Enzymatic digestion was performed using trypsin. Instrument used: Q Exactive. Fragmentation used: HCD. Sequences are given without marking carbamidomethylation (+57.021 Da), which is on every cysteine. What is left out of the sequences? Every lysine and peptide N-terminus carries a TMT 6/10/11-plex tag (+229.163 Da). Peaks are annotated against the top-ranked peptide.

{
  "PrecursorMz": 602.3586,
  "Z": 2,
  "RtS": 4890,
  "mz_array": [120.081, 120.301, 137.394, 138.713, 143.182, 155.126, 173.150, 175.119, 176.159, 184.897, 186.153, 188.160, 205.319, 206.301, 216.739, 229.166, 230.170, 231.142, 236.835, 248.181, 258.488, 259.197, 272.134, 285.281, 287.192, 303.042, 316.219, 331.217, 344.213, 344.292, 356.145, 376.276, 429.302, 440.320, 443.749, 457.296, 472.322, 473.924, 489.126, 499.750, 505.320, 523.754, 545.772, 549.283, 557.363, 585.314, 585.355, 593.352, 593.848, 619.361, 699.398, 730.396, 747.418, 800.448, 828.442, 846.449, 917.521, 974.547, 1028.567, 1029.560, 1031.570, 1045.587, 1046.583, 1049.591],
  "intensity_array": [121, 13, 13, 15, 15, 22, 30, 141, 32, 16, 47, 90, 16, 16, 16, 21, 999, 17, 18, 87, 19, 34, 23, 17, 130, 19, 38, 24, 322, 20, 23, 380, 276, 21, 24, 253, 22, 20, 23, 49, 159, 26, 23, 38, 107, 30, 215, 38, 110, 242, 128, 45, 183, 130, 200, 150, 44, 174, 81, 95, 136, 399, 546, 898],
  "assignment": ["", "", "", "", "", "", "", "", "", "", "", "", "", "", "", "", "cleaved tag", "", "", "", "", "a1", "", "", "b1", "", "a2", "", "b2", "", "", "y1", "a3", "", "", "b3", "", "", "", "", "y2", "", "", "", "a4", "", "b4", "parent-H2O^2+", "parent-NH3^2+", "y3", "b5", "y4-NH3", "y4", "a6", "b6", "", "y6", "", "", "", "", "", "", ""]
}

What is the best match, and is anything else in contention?
GGIQNEK (confidence 0.99)

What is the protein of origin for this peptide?
Keratin, type I cytoskeletal 18 (KRT18, P05783), residues 75 to 81.